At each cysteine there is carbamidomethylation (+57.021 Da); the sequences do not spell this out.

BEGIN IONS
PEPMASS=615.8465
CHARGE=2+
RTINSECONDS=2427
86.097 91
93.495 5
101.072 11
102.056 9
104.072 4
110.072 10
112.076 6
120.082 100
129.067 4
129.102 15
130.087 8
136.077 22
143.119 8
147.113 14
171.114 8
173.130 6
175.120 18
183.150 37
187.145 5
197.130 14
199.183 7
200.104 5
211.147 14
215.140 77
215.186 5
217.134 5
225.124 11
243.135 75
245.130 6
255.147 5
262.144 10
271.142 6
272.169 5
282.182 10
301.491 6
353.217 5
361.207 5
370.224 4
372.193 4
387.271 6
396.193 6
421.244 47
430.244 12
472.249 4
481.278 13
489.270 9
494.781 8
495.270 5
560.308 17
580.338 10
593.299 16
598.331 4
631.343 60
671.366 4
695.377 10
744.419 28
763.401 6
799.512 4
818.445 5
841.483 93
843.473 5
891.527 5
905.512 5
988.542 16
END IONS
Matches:
1. ELFPIAAQVDK	99%
Formula: C57H91N13O17
Monoisotopic mass: 1229.6656 Da
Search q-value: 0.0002
Protein match: Short-chain specific acyl-CoA dehydrogenase, mitochondrial (ACADS, P16219)
Organism: Homo sapiens
Observed mass: 1229.678 Da
Order not fixed by the main ion series: E1-L2
Annotated peaks:
mz,ion
86.097,imm. L/I
101.072,imm. Q
102.056,a1
120.082,imm. F
129.102,y1-H2O
130.087,y1-NH3
147.113,y1
183.150,internal PI-CO
200.104,internal AQ
211.147,internal PI
215.140,a2
217.134,internal FP-CO
225.124,b2-H2O
243.135,b2
245.130,internal FP
262.144,y2
271.142,internal AAQ
282.182,internal PIA
353.217,internal PIAA
361.207,y3
372.193,b3-H2O
421.244,y8²⁺
472.249,y4-NH3
481.278,internal PIAAQ
489.270,y4
494.781,y9²⁺
560.308,y5
631.343,y6
671.366,b6
744.419,y7
841.483,y8
988.542,y9

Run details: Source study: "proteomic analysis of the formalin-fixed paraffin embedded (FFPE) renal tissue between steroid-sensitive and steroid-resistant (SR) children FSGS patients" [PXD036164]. The analysed material came from Homo sapiens. Experimental condition: material: kidney biopsy, formalin-fixed paraffin-embedded; clinical group: focal segmental glomerulosclerosis (children). Proteins were cut into peptides with trypsin. The spectra come from Q Exactive HF, and fragmentation was by HCD.